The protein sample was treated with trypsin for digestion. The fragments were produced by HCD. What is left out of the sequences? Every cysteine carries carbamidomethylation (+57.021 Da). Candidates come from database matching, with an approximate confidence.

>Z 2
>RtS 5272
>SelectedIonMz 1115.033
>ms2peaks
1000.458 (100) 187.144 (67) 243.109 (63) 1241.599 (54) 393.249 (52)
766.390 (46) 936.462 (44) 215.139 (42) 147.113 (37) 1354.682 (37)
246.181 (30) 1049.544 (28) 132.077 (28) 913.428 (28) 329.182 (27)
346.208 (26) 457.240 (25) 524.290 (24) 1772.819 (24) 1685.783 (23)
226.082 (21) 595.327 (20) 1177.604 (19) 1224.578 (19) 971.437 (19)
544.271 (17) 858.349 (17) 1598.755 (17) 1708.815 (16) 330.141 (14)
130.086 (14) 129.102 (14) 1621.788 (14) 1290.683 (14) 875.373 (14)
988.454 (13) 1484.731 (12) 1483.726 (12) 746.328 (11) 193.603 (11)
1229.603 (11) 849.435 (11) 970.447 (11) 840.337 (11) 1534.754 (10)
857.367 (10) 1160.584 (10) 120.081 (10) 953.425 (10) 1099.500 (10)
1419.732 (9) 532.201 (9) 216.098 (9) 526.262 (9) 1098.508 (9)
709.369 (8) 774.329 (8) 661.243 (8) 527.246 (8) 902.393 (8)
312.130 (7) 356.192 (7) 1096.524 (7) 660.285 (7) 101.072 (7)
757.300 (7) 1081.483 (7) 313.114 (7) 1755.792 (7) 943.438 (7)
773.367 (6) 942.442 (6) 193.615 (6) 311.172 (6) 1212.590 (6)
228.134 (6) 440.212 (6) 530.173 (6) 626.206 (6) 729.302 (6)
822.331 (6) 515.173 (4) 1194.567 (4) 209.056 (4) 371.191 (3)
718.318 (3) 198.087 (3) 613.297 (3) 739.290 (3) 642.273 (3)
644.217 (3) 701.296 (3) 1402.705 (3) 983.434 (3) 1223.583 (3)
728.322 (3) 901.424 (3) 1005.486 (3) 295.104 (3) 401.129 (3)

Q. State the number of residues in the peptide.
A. Length: 20 residues.

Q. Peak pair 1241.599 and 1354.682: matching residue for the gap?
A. The step is 113.083; leucine or isoleucine (L/I) has residue mass 113.084 and matches it.

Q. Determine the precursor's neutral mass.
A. 2228.051 Da, calculated as (m/z − 1.00728) × 2.

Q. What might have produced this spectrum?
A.
1. TLNQSSDELQLSM(ox)GNAMFVK - 99%

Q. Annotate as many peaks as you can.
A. 101.072 -> Q immonium | 120.081 -> F immonium | 129.102 -> y1-H2O | 130.086 -> y1-NH3 | 147.113 -> y1 | 187.144 -> a2 | 198.087 -> int QS-H2O | 215.139 -> b2 | 216.098 -> int QS | 228.134 -> int LN | 243.109 -> int NQ | 246.181 -> y2 | 311.172 -> b3-H2O | 312.130 -> int NQS-H2O | 329.182 -> b3 | 330.141 -> int NQS | 356.192 -> int LNQ | 371.191 -> int ELQ | 393.249 -> y3 | 440.212 -> b4-NH3 | 457.240 -> b4 | 524.290 -> y4 | 526.262 -> b5-H2O | 527.246 -> b5-NH3 | 544.271 -> b5 | 595.327 -> y5 | 613.297 -> b6-H2O | 709.369 -> y6 | 728.322 -> b7-H2O | 729.302 -> b7-NH3 | 746.328 -> b7 | 766.390 -> y7 | 857.367 -> b8-H2O | 858.349 -> b8-NH3 | 875.373 -> b8 | 913.428 -> y8 | 936.462 -> y9-CH4SO | 970.447 -> b9-H2O | 971.437 -> b9-NH3 | 983.434 -> y9-NH3 | 988.454 -> b9 | 1000.458 -> y9 | 1049.544 -> y10-CH4SO | 1096.524 -> y10-NH3 | 1098.508 -> b10-H2O | 1177.604 -> y11-CH4SO | 1223.583 -> y11-H2O | 1224.578 -> y11-NH3 | 1229.603 -> b11 | 1241.599 -> y11 | 1290.683 -> y12-CH4SO | 1354.682 -> y12 | 1419.732 -> y13-CH4SO | 1483.726 -> y13 | 1484.731 -> y13 isotope | 1534.754 -> y14-CH4SO | 1598.755 -> y14 | 1621.788 -> y15-CH4SO | 1685.783 -> y15 | 1708.815 -> y16-CH4SO | 1755.792 -> y16-NH3 | 1772.819 -> y16

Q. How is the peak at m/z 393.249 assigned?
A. The ion at m/z 393.249 is y3, corresponding to the last 3 residues (FVK), charge 1+.

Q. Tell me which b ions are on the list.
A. b2, b3, b4, b5, b7, b8, b9 and b11.

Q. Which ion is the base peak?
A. That peak, m/z 1000.458, is y9: the last 9 residues (SMGNAMFVK), charge 1+.

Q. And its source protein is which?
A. Alpha-1-antichymotrypsin (SERPINA3, P01011), residues 125 to 144.